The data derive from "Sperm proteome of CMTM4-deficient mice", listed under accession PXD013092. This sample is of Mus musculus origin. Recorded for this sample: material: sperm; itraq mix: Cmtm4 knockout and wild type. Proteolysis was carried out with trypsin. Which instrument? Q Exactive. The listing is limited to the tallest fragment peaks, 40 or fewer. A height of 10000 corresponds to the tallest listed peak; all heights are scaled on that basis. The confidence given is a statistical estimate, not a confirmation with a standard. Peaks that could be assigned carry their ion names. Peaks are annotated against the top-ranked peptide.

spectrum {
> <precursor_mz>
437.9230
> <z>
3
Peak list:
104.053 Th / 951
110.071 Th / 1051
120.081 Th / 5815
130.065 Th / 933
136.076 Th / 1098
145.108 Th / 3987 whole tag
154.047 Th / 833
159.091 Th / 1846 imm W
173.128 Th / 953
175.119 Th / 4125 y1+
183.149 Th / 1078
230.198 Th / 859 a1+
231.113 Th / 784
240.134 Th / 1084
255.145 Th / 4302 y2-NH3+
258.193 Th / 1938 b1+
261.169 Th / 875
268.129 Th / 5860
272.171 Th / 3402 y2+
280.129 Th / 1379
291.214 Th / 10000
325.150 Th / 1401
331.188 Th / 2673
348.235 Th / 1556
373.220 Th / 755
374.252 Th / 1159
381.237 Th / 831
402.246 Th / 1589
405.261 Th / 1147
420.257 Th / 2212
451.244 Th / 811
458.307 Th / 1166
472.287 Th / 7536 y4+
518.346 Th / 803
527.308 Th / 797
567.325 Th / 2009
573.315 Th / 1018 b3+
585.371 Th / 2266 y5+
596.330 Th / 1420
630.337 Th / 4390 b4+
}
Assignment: [iTRAQ4plex]-LWEGPISIPR - 0.99
Mods: an iTRAQ 4-plex tag on the N-terminus | Cleavages seen: 7 of 9 | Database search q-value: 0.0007 | Taxon: Mus musculus | Order not shown by the fragments: W2-E3, S7-I8